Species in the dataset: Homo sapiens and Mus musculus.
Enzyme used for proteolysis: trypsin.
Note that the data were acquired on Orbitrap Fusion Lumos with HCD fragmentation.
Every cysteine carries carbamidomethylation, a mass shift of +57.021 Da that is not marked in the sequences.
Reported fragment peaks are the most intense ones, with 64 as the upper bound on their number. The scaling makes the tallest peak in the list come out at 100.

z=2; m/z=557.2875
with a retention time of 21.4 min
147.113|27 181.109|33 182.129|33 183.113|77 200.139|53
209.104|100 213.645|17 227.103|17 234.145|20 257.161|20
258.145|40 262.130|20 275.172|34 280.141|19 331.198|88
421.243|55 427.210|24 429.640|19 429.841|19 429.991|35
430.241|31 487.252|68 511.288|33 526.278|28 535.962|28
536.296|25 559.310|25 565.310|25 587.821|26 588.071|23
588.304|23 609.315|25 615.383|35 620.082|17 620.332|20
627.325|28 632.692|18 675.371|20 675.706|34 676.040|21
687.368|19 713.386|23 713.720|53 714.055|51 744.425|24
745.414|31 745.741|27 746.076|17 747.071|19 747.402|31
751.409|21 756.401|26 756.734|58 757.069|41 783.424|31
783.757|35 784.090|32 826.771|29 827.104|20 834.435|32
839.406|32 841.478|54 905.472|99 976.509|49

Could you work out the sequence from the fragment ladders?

With m/z 557.2875 and charge 2+, the precursor has a neutral mass of 1112.560 Da.

With water plus a proton (19.018) as the starting point, the y ladder from the C-terminus reads:
y1 147.113: +128.095 = K
y2 275.172: +128.059 = Q
y4 487.252: +212.080 = a gap, perhaps D + P
y5 588.304: +101.052 = T
y6 687.368: +99.064 = V
y7 834.435: +147.067 = F
y8 905.472: +71.037 = A
y9 976.509: +71.037 = A
From the last y ion to the whole peptide (MH+): 137.06 = H

b series, N-terminal end first, starting from the mass of a proton (1.007):
b2 209.104: +208.097 = a gap, perhaps A + H
b3 280.141: +71.037 = A
b4 427.210: +147.069 = F
b5 526.278: +99.068 = V
b6 627.325: +101.047 = T
b8 839.406: +212.081 = a gap, perhaps D + P
The last b ion falls 256.15 short of MH+ minus water, which corresponds to a gap, perhaps K + Q

That gives HAAFVT(212.081 Da)QK; these steps do not settle the rest.

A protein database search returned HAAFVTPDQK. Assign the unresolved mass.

212.081 = PD (calculated 212.080)
Whole peptide: calculated 1112.561 Da, measured 1112.560.

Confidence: 99%
Identified fragments: y1+ 147.113, a2+ 181.109, b2+ 209.104, y2-H2O+ 257.161, y2-NH3+ 258.145, b3-H2O+ 262.130, y2+ 275.172, b3+ 280.141, b4+ 427.210, y4+ 487.252, b5+ 526.278, y5+ 588.304, b6-H2O+ 609.315, b6+ 627.325, y6+ 687.368, y7+ 834.435, b8+ 839.406, y8+ 905.472, y9+ 976.509